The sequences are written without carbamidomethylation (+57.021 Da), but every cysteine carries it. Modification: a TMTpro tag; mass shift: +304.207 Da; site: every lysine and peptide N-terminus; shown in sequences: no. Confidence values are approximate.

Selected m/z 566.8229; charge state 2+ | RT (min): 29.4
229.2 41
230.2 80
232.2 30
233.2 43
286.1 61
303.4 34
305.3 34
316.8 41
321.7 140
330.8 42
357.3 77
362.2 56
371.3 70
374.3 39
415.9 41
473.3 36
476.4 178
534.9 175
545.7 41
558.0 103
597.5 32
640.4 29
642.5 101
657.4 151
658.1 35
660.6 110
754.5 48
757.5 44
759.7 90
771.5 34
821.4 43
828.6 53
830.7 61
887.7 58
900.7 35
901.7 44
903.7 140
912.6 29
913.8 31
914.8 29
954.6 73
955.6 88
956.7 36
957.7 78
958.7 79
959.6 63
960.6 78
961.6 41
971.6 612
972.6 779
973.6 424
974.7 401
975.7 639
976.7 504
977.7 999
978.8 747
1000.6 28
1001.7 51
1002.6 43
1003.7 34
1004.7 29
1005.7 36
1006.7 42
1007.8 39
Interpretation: GNPSVAGAR
Match probability: 90%
Alternatives: none
Mods: only the fixed ones
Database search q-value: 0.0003
Species: Mus musculus
Measured neutral mass: 1131.631 Da
Fragment ions: 303.4: y3; 357.3: y4-NH3; 362.2: b1; 374.3: y4; 473.3: y5; 476.4: b2; 558.0: precursor-H2O^2; 640.4: y7-NH3; 642.5: b4-H2O; 657.4: y7; 660.6: b4; 754.5: y8-NH3; 759.7: b5; 771.5: y8; 830.7: b6; 887.7: b7; 958.7: b8

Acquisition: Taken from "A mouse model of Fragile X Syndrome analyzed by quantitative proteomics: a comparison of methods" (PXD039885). The sample material stems from Mus musculus. The sample: material: cerebellum; tmt mix: wild type and Fmr1 knockout. Digestion protease: trypsin. Instrument used: Orbitrap Eclipse. Fragmentation used: HCD. Low-resolution MS/MS; allow 0.5 m/z on fragment masses.